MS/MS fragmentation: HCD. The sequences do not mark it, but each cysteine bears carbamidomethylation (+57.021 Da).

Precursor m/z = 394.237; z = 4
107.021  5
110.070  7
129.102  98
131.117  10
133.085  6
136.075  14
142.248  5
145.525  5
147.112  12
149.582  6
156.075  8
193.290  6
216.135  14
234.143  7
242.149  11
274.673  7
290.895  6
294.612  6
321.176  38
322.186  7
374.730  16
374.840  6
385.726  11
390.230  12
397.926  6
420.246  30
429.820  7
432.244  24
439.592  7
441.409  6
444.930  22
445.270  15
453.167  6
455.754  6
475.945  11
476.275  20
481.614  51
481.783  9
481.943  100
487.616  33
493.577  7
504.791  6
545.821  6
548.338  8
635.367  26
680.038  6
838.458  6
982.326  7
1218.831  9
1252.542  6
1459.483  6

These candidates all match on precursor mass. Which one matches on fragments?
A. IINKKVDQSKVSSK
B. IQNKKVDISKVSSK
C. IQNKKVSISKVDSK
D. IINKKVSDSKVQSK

The answer is B.

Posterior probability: 99%
Interpreted peaks:
129.102  y1-H2O
147.112  y1
216.135  y2-H2O
234.143  y2
242.149  b2
274.673  y5^2
321.176  y3
374.730  y7^2
420.246  y4
432.244  y8^2
444.930  y12^3
481.783  y9^2
487.616  y13^3
504.791  b9-H2O^2
545.821  y10^2
548.338  y5
635.367  y6